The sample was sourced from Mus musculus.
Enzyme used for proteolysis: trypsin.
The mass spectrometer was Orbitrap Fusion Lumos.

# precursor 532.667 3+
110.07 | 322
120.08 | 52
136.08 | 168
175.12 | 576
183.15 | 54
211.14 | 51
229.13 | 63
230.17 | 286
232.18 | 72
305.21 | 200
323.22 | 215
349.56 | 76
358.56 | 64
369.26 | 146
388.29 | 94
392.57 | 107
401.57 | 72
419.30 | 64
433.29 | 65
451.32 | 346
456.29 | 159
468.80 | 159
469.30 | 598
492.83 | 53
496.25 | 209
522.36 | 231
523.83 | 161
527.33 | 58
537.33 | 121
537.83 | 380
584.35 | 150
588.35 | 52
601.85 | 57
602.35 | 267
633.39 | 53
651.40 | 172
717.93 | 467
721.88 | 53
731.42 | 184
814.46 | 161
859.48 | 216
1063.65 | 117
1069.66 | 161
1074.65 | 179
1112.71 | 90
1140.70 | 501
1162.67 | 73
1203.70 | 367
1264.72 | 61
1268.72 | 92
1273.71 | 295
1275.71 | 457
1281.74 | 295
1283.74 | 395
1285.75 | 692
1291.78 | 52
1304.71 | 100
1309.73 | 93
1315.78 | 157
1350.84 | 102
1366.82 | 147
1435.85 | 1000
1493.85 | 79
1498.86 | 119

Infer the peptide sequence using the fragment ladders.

A neutral mass of 1594.979 Da follows from the precursor at m/z 532.667 with charge 3+.

y ladder (C-terminus first), start = water + proton (19.018):
y1 175.12: +156.10 = R
y ion 456.29: +281.17 = a gap (residues unknown)
y ion 527.33: +71.04 = A
y ion 584.35: +57.02 = G
y ion 731.42: +147.07 = F
y ion 859.48: +128.06 = Q
What remains between the final y ion and the whole peptide (MH+)? 736.51 = K(+304.21) with the terminal +304.21

b series read N-terminus first; origin at a proton (1.007):
b ion 1069.66: +1068.65 = a gap (residues unknown)
b ion 1140.70: +71.04 = A
b ion 1350.84: +210.14 = possibly L/I + P (order not shown)
Mass difference, last b ion to MH+ minus H2O: 227.14 = possibly A + R, or L/I + N, or Q + V (order not shown)

From b 1350.84, y 175.12 and the neutral mass: 71.03 = A

What the steps support is (+304.21)-K(+304.21)QFGA[210.14]AR; they leave the rest open.

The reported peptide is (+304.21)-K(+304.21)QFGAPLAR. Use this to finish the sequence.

210.14 Da is PL, whose residues add up to 210.137.
Total: 1594.980 Da calculated, 1594.979 Da from the precursor.

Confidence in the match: confident, 99%
Assigned peaks:
ion	m/z
y1	175.12
y4	456.29
y5	527.33
y6	584.35
y7	731.42
y8	859.48
b1++	369.26
b2++	433.29
b4	1069.66
b5	1140.70
b7	1350.84
y2-NH3	229.13
a5	1112.71
Imm-F	120.08
cleaved tag	305.21